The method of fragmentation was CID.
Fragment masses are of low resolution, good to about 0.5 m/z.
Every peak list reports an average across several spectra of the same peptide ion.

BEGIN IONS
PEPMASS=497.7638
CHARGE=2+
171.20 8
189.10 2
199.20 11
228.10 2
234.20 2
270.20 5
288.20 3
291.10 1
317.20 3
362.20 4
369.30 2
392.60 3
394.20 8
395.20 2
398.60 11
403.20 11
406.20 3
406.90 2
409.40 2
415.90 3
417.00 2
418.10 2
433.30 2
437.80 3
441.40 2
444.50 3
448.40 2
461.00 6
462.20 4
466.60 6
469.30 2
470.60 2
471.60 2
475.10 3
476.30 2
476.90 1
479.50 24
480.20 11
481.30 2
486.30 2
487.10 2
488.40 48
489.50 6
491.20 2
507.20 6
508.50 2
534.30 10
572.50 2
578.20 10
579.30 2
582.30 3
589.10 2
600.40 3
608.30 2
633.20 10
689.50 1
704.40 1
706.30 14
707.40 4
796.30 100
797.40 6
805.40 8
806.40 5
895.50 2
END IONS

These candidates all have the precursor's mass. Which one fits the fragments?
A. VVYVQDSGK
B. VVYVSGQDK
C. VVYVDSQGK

A: VVYVQDSGK.

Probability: 0.99
Assignments:
171.20,a2
199.20,b2
317.20,y6++
362.20,b3
398.60,y7++
406.20,y4
488.40,p-H2O++
534.30,y5
633.20,y6
796.30,y7
797.40,y7 13C